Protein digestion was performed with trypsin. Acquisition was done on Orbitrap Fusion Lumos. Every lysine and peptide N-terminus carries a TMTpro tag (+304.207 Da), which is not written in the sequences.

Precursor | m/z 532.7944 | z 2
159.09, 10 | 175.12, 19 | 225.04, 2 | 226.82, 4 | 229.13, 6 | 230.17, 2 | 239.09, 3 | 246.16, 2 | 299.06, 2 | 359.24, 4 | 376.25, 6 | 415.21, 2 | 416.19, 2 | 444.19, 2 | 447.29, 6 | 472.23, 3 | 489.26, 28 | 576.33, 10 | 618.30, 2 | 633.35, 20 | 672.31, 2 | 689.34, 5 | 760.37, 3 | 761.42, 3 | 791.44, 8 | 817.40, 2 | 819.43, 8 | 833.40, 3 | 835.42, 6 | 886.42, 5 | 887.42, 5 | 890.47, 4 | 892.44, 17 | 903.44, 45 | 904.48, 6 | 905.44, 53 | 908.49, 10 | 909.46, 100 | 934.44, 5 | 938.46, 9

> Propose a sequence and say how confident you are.
AAEGWAR
Conf.: near certain
Lower-ranked matches: n/a

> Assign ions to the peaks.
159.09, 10 Imm-W | 175.12, 19 y1 | 225.04, 2 ? | 226.82, 4 ? | 229.13, 6 y2-NH3 | 230.17, 2 ? | 239.09, 3 ? | 246.16, 2 y2 | 299.06, 2 ? | 359.24, 4 ? | 376.25, 6 b1 | 415.21, 2 y3-NH3 | 416.19, 2 ? | 444.19, 2 internal AEGW | 447.29, 6 b2 | 472.23, 3 y4-NH3 | 489.26, 28 y4 | 576.33, 10 b3 | 618.30, 2 y5 | 633.35, 20 b4 | 672.31, 2 y6-NH3 | 689.34, 5 y6 | 760.37, 3 ? | 761.42, 3 ? | 791.44, 8 a5 | 817.40, 2 ? | 819.43, 8 b5 | 833.40, 3 ? | 835.42, 6 ? | 886.42, 5 ? | 887.42, 5 ? | 890.47, 4 b6 | 892.44, 17 ? | 903.44, 45 ? | 904.48, 6 ? | 905.44, 53 ? | 908.49, 10 ? | 909.46, 100 ? | 934.44, 5 ? | 938.46, 9 ?